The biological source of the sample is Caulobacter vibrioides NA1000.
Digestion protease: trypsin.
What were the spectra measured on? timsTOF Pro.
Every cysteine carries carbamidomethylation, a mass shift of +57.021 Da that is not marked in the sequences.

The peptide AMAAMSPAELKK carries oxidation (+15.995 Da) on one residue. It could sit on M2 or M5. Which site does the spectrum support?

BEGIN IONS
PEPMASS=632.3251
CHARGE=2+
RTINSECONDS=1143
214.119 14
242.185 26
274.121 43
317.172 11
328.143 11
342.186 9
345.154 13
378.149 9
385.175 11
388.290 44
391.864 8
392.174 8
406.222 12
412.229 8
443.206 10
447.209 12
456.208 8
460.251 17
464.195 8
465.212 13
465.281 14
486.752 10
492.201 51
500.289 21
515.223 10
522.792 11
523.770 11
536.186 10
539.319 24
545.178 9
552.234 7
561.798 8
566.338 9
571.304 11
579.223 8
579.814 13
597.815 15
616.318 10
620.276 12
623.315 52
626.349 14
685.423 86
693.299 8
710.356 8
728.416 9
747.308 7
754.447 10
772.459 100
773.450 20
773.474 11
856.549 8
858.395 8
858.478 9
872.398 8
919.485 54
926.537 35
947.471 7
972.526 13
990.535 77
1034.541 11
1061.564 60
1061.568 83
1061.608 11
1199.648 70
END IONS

It is M5, and not M2, that fits y8+ at 919.485, y9+ at 990.535 and y10+ at 1061.568. The site is M5, and the peptide is written AMAAM[+15.9949]SPAELKK.

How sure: 0.99
Ion assignments: y3+ (388.290) | y6+ (685.423) | y7+ (772.459) | y8+ (919.485) | y8++ (460.251) | y9+ (990.535) | y10+ (1061.568) | b3+ (274.121) | b4+ (345.154) | b5+ (492.201) | b6+ (579.223) | b8+ (747.308) | y7-H2O+ (754.447) | y9-H2O+ (972.526) | a5+ (464.195) | parent-H2O++ (623.315) | int. LK (242.185) | int. PAELK (539.319)